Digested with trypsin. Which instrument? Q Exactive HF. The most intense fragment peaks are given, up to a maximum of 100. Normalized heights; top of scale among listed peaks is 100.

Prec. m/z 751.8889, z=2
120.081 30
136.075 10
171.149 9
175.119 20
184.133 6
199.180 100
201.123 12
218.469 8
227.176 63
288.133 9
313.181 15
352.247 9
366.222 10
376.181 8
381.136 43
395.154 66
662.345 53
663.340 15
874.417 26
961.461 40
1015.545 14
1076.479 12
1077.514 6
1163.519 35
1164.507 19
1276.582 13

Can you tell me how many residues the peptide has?
Number of residues: 13.

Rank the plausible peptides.
LLISDSPDGMIWR (99%)

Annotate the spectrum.
175.119 (y1+), 199.180 (a2+), 201.123 (IS internal), 227.176 (b2+), 662.345 (y5+), 874.417 (y7+), 961.461 (y8+), 1076.479 (y9+), 1163.519 (y10+), 1276.582 (y11+)

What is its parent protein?
SMP-30/Gluconolactonase/LRE-like region domain-containing protein (IFM46972_03115, A0A8H3NC31, Aspergillus udagawae), residues 198 to 210 (other genes whose proteins hold it: 4).